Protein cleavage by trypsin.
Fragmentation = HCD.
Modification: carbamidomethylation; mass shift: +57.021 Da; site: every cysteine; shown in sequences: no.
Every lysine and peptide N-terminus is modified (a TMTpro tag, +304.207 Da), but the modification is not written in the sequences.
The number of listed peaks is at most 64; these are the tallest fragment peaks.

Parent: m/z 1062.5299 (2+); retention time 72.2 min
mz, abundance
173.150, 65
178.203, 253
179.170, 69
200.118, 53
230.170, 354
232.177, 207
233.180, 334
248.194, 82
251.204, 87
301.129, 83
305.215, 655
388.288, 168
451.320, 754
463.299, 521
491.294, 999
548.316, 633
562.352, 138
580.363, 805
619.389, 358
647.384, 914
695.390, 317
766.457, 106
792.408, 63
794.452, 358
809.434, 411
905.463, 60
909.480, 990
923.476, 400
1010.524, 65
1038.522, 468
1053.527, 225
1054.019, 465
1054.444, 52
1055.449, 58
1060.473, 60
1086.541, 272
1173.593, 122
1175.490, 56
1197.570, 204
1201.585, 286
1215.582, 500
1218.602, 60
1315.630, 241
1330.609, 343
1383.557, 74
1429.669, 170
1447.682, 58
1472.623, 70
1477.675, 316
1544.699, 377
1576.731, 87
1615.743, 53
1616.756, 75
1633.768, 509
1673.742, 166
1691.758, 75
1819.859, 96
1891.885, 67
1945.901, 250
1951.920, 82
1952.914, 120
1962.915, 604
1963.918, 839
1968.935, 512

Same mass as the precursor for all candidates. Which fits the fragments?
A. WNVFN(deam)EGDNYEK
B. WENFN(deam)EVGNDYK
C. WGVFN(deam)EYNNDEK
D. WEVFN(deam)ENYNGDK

WGVFN(deam)EYNNDEK, listed as C. Matched b and y ion counts: 6 for A, 4 for B, 21 for C and 4 for D.

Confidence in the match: 0.99
Interpreted peaks: cleaved tag at 305.215; y1 at 451.320; a1 at 463.299; b1 at 491.294; b2 at 548.316; y2-H2O at 562.352; y2 at 580.363; a3 at 619.389; b3 at 647.384; y3 at 695.390; a4 at 766.457; y4-NH3 at 792.408; b4 at 794.452; y4 at 809.434; y5-H2O at 905.463; b5 at 909.480; y5 at 923.476; a6 at 1010.524; b6 at 1038.522; precursor-H2O^2 at 1053.527; precursor-NH3^2 at 1054.019; y6 at 1086.541; a7 at 1173.593; y7-H2O at 1197.570; b7 at 1201.585; y7 at 1215.582; b8 at 1315.630; y8 at 1330.609; b9 at 1429.669; y9 at 1477.675; b10 at 1544.699; y11-H2O at 1615.743; y11-H2O 13C at 1616.756; y11 at 1633.768; b11 at 1673.742